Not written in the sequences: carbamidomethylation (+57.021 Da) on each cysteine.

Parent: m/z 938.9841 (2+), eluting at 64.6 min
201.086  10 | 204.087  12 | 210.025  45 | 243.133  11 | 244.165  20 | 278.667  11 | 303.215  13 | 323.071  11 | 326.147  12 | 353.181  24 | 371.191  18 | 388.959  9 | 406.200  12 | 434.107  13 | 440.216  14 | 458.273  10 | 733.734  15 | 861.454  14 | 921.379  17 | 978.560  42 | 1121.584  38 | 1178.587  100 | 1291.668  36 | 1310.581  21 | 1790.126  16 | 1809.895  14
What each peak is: 243.13 (b2) | 353.18 (b3-H2O) | 371.19 (b3) | 440.22 (b4-H2O) | 861.45 (y7) | 1121.58 (y9) | 1178.59 (y10) | 1291.67 (y11)
Peptide call: ELQSQLGPYTDELKQK, 90%
Modifications: none
Elemental formula: C82H133N21O29
Error: -2.2 ppm
Backbone bonds with an ion: 6 of 15
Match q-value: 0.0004
From protein: Apolipoprotein A-I (LOC106577499, A0A1S3N6U9)
Order taken from the database: E1-L2, S4-Q5, P8-Y9, T10-K16

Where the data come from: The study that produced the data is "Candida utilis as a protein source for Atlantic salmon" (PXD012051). The biological source of the sample is Salmo salar. Conditions of this sample: material: blood plasma. The digestion used trypsin. The measurements were made on Q Exactive.